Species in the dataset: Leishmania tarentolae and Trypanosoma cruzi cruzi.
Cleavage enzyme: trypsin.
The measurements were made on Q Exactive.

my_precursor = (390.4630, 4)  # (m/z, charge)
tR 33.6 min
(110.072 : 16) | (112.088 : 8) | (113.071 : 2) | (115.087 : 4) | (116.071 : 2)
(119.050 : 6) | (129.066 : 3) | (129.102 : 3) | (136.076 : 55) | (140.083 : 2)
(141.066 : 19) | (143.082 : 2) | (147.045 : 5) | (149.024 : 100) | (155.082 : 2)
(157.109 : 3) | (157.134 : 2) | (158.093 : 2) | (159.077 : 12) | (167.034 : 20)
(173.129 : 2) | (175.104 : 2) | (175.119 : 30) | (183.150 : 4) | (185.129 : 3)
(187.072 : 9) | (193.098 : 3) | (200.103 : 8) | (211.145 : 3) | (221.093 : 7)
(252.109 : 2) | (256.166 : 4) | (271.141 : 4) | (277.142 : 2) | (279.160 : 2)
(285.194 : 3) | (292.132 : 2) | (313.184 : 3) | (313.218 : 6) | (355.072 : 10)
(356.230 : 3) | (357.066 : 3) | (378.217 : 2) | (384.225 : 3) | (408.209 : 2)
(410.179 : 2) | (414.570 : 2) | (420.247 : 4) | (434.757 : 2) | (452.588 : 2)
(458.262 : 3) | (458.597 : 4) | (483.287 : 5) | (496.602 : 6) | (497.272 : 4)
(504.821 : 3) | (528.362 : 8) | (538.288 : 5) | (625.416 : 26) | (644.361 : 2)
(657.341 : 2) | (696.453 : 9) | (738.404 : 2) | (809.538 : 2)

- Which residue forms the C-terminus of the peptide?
  Arginine, R.

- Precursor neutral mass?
  Computed: 1557.823 Da. Method: (m/z − 1.00728) × 4.

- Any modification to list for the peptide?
  None to report.

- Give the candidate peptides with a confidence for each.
  ADNHRPLSISHRR - 99%

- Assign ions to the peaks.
  imm H at 110.07; imm R-NH3 at 112.09; y1-H2O at 157.11; y1-NH3 at 158.09; a2 at 159.08; y1 at 175.12; b2 at 187.07; y6++ at 378.22; internal NHR at 408.21; y10+++ at 420.25; y7++ at 434.76; y11+++ at 458.26; y11+++ isotope at 458.60; y8++ at 483.29; y12+++ at 496.60; y4-NH3 at 538.29; y6-NH3 at 738.40

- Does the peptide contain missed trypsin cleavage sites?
  Missed sites: 1, after R12.